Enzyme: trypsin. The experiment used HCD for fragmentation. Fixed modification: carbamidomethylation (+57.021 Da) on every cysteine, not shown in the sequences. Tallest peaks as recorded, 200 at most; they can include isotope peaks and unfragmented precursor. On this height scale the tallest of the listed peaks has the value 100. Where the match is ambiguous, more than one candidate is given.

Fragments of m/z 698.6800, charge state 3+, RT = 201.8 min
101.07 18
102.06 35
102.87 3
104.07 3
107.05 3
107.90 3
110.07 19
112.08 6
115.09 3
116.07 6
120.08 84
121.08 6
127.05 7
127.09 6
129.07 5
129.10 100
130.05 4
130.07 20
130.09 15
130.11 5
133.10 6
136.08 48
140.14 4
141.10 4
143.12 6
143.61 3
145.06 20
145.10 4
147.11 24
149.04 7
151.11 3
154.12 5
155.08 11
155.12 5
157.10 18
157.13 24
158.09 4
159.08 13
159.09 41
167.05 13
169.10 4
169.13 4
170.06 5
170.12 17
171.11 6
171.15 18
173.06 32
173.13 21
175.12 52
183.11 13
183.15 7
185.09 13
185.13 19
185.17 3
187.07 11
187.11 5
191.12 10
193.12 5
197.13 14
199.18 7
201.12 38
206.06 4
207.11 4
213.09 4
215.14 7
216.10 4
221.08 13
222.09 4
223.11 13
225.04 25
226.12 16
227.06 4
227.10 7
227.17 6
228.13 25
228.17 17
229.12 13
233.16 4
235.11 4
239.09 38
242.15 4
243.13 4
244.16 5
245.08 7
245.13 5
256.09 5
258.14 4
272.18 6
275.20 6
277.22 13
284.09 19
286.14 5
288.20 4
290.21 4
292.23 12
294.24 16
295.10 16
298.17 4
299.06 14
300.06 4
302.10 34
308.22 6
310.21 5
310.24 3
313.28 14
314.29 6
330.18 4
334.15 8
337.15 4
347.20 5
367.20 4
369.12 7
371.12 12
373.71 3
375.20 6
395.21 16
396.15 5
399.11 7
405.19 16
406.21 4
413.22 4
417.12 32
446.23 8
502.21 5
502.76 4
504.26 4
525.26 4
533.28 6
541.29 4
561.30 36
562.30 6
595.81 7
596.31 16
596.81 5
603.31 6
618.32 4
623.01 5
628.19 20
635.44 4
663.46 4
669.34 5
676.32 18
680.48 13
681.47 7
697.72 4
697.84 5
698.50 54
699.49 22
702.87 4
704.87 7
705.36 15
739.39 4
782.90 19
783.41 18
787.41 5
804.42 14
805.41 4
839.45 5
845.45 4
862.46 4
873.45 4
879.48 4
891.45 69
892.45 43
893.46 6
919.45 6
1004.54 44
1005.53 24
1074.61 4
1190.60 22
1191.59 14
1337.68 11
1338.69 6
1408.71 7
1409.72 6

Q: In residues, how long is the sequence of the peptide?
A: Number of residues: 19.

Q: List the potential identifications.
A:
- N[+0.9840]GEDLGVAFWISKDSLADR | almost certain, 99%

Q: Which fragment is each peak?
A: 175.12 -> y1, 561.30 -> y5, 676.32 -> y6, 804.42 -> y7, 891.45 -> y8, 446.23 -> y8++, 1004.54 -> y9, 502.76 -> y9++, 1190.60 -> y10, 595.81 -> y10++, 1337.68 -> y11, 669.34 -> y11++, 1408.71 -> y12, 704.87 -> y12++, 782.90 -> y14++, 839.45 -> y15++, 173.06 -> b2, 302.10 -> b3, 417.12 -> b4, 158.09 -> y1-NH3, 229.12 -> y4-NH3++, 284.09 -> b3-H2O, 399.11 -> b4-H2O, 145.06 -> a2, 228.13 -> int. GVA, 286.14 -> int. DLG, 375.20 -> int. GVAF, 405.19 -> int. AFW, 102.06 -> E immonium, 120.08 -> F immonium, 159.09 -> W immonium, 121.08 -> F immonium isotope, 562.30 -> y5 isotope, 783.41 -> y14++ isotope, 805.41 -> y7 isotope, 892.45 -> y8 isotope, 1005.53 -> y9 isotope, 1191.59 -> y10 isotope, 1338.69 -> y11 isotope, 1409.72 -> y12 isotope